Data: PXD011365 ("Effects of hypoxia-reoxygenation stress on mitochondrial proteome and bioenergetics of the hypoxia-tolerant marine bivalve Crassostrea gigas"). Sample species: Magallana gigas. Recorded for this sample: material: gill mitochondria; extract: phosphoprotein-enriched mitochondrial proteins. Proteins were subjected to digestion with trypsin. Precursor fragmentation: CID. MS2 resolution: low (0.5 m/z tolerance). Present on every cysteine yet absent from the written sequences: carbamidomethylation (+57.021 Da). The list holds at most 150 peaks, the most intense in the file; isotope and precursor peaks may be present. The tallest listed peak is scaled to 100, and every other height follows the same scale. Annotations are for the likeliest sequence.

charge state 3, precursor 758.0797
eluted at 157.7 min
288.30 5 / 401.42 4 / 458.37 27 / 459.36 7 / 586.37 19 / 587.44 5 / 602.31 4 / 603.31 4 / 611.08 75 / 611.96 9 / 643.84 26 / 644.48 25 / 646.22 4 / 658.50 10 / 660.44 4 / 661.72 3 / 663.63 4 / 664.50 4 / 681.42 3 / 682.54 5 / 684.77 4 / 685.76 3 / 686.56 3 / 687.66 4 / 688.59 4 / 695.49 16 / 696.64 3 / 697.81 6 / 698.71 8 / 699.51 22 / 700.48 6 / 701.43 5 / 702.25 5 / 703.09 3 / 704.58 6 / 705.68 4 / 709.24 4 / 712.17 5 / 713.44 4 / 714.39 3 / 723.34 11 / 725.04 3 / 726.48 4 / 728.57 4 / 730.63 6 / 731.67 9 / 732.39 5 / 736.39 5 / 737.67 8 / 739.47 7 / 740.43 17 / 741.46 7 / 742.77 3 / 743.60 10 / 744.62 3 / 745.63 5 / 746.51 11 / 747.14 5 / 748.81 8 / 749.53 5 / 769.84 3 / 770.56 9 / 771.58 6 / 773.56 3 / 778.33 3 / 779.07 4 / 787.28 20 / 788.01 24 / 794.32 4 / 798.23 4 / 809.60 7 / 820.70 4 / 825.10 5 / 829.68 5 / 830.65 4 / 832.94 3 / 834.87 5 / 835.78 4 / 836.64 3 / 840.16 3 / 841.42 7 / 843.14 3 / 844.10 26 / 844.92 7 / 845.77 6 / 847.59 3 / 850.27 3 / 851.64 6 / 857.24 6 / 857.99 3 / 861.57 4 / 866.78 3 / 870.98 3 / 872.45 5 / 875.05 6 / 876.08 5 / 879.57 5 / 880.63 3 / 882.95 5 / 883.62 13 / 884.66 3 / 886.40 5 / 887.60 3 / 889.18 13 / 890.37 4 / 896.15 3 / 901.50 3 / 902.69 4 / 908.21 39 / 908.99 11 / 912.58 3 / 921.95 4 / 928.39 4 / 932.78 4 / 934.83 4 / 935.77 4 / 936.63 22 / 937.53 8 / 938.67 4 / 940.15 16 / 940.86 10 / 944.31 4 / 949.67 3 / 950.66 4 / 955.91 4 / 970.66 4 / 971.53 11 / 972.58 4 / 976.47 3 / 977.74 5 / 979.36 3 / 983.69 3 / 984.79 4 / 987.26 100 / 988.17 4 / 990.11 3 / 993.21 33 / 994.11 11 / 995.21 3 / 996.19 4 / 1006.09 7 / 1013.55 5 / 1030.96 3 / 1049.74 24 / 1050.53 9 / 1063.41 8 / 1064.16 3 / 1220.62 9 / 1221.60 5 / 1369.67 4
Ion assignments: 458.37 [y4+] | 586.37 [y5+ +Q] | 699.51 [y6+ +L] | 770.56 [y7+ +A] | 883.62 [y8+ +L] | 658.50 [b6+] | 901.50 [b8+ +DK] | 695.49 [b12++] | 787.28 [b14++ +LA] | 844.10 [b15++ +L] | 908.21 [b16++ +Q] | 1049.74 [b19++ +GIL] | 936.63 [b17++ or y16++] | 993.21 [y17++ or b18++] | 459.36 [y4+ 13C] | 587.44 [y5+ 13C] | 700.48 [y6+ 13C] | 884.66 [y8+ 13C]
Potential peptides:
1. VTSLQEDKDMLELALQGILR (0.99)
Modified residues: none
Precursor mass error: +1.2 ppm
Explained intensity: 25%
Cleavages seen: 8 of 19
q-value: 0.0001
Order taken from the database: V1-E6, D7-K8, D9-E12, G17-L19